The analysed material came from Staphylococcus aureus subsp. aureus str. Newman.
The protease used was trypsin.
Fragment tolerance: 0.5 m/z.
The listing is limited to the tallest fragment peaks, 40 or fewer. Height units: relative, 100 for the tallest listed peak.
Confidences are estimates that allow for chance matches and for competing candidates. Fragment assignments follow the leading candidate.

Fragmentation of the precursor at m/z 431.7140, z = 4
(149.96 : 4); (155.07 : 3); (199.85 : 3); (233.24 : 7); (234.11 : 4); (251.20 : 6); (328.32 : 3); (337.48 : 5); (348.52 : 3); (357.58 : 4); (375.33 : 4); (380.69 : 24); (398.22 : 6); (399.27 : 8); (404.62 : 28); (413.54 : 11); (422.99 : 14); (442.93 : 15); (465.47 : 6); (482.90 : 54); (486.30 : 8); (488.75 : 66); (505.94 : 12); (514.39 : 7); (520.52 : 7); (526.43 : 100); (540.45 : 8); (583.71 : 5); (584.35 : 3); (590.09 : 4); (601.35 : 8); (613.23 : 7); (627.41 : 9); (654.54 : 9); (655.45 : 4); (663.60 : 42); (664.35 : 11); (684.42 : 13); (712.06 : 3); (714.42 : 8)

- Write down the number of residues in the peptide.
  Peptide length = 14 residues.

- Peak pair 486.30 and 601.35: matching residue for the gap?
  The residue matching the gap of 115.05 is aspartate (D), residue mass 115.03.

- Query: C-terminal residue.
  Lysine (K)

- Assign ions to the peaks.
  526.43 [y(13)^3], 488.75 [y(12)^3], 482.90 [y(8)^2], 663.60 [b(11)^2 or y(11)^2], 380.69 [b(6)^2], 442.93 [y(11)^3 or b(11)^3], 505.94 [b(8)^2], 413.54 [b(10)^3], 654.54 [b(11)-H2O^2], 399.27 [y(3)], 540.45 [y(9)^2], 486.30 [y(4)], 601.35 [y(5)], 714.42 [y(6)], 233.24 [a(2)], 398.22 [b(3)], 712.06 [b(12)^2], 155.07 [y(1)]

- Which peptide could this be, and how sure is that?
  1. FIHC[Carbamidomethyl]SDLHLDSPFK[Label:13C(6)15N(2)] (99%)

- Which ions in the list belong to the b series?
  b3, b6, b8, b10 and b12.